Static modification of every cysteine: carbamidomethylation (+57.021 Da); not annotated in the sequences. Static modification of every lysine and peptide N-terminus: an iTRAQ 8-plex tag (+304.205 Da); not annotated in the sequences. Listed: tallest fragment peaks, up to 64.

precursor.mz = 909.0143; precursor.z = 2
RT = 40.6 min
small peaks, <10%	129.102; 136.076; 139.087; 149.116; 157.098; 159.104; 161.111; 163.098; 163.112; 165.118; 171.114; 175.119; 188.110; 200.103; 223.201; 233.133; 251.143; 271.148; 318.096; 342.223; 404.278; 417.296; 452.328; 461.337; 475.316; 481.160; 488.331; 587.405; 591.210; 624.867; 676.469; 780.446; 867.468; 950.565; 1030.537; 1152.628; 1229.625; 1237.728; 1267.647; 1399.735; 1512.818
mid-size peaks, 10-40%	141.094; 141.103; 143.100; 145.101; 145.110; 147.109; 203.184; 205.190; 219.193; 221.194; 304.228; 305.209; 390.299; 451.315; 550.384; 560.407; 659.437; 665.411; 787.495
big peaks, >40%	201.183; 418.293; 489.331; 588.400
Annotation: 136.076 [immonium Y], 171.114 [AV internal], 200.103 [AQ internal], 305.209 [intact tag], 390.299 [a(1)], 418.293 [b(1)], 451.315 [y(1)], 461.337 [a(2)], 489.331 [b(2)], 550.384 [y(2)], 560.407 [a(3)], 588.400 [b(3)], 659.437 [b(4)], 665.411 [y(3)], 780.446 [y(4)], 787.495 [b(5)], 867.468 [y(5)], 950.565 [b(6)], 1030.537 [y(6)], 1152.628 [b(8)], 1229.625 [y(8)], 1267.647 [b(9)], 1399.735 [y(10)]
Match: IAVAQYSDDVK
Match confidence: very strong, 99%
PTMs: only the fixed ones
Elemental formula: C67[13C]14H133N19[15N]2O25
Error: -2.8 ppm
Share of listed intensity explained: 51%
Backbone bonds with an ion: 10 of 10
Protein's organism: Homo sapiens
Observed mass: 1816.014 Da
Order taken from the database: none

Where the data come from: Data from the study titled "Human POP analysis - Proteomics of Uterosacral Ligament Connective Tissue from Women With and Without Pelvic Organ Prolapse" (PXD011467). Species: Homo sapiens. Conditions of this sample: material: uterosacral ligament connective tissue. enzyme=trypsin. Instrument used: Q Exactive.